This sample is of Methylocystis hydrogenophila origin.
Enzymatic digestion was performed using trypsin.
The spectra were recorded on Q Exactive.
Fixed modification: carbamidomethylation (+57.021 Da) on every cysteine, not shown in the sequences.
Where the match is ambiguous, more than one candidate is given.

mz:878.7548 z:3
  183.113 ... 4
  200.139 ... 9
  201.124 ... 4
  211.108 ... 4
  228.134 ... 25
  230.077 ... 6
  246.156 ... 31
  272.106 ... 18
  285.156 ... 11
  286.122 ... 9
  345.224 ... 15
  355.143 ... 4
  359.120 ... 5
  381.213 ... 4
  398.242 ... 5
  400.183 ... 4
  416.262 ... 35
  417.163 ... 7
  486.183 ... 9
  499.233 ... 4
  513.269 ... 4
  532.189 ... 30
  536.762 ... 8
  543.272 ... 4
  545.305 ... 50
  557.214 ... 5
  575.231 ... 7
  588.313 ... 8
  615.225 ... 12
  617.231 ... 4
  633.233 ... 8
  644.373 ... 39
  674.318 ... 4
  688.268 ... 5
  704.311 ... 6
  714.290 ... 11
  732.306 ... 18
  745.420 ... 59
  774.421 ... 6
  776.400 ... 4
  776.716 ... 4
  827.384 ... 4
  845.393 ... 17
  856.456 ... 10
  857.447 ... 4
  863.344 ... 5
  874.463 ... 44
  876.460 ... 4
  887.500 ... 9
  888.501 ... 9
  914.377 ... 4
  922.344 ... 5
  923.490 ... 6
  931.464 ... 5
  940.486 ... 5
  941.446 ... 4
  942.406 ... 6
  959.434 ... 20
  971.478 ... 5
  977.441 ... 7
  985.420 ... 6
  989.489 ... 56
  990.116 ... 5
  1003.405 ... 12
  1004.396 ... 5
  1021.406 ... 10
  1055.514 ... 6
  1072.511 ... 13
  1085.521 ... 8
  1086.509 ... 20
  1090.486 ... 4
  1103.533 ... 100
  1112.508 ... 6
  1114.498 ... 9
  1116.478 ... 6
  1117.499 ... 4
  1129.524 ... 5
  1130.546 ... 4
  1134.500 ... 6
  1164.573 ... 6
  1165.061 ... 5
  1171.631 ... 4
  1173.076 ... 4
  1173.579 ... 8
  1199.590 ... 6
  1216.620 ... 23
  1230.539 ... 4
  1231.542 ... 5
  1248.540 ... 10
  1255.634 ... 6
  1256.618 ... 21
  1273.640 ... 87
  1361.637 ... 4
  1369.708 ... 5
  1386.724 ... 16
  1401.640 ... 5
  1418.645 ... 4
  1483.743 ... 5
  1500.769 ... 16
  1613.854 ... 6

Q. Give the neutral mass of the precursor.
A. M = (m/z − 1.00728) × 3 = 2633.243 Da.

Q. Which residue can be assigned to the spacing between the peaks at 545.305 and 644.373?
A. The difference is 99.068, which corresponds to valine (V), residue mass 99.068.

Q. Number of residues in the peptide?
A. 25 amino acid residues.

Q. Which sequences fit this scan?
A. ASMPGMMDTVLNLGLNDETVEAVAR
Probability: 99%

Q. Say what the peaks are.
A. {"183.113": "internal-TV-H2O", "200.139": "internal-LN-CO", "201.124": "internal-TV", "228.134": "internal-LN", "230.077": "internal-ND", "246.156": "y2", "272.106": "b3-H2O", "285.156": "internal-NLG", "286.122": "internal-MPG", "345.224": "y3", "359.120": "internal-NDE", "398.242": "internal-LNLG", "400.183": "internal-GLND", "416.262": "y4", "417.163": "internal-MPGM", "532.189": "internal-PGMMD", "545.305": "y5", "575.231": "b6", "633.233": "internal-PGMMDT", "644.373": "y6", "688.268": "b7-H2O", "745.420": "y7", "856.456": "y8-H2O", "874.463": "y8", "922.344": "b9", "971.478": "y9-H2O", "989.489": "y9", "1003.405": "b10-H2O", "1021.406": "b10", "1085.521": "y10-H2O", "1086.509": "y10-NH3", "1103.533": "y10", "1134.500": "b11", "1164.573": "y22-NH3(2+)", "1173.076": "y22(2+)", "1173.579": "y22(2+) M+1", "1199.590": "y11-NH3", "1216.620": "y11", "1230.539": "b12-H2O", "1231.542": "b12-H2O M+1", "1248.540": "b12", "1255.634": "y12-H2O", "1256.618": "y12-NH3", "1273.640": "y12", "1361.637": "b13", "1369.708": "y13-NH3", "1386.724": "y13", "1418.645": "b14", "1483.743": "y14-NH3", "1500.769": "y14", "1613.854": "y15"}

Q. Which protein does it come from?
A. Pyruvate, phosphate dikinase (F7D13_11915, A0ABX6EMQ7, Methylocystis rosea), residues 101 to 125.

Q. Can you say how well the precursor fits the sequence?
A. The m/z calculates to 878.7572, so the error is -2.8 ppm.